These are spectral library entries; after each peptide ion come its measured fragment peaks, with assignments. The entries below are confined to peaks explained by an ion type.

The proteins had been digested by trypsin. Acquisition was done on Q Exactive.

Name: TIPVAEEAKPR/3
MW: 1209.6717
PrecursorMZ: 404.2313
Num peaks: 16
175.1185 30 y1
187.1439 999 a2
197.1282 181 b2-H2O
201.0870 28 internal AE
215.1388 62 b2
268.1650 39 internal PVA
272.1715 166 y2
332.8527 88 y9^3
400.7159 157 y7^2
450.2514 87 y8^2
471.3033 126 y4
498.7763 123 y9^2
600.3471 163 y5
729.3898 165 y6
800.4254 665 y7
899.4944 165 y8
Probability: 0.99

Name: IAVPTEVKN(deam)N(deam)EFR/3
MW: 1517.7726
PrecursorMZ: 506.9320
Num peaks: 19
143.1180 385 internal AV-CO
157.1337 609 a2
171.1130 352 internal AV
175.1190 860 y1
185.1285 999 b2
197.1288 118 internal VP
199.1080 133 internal PT
310.1388 59 internal PTE-H2O
322.1884 394 y2
328.1501 123 internal PTE
451.2272 118 y3
566.2557 143 y4
569.7697 232 y9^2
618.2982 979 y10^2
681.2813 404 y5
809.3805 623 y6
908.4460 391 y7
1037.4872 327 y8
1138.5396 296 y9
Probability: 0.99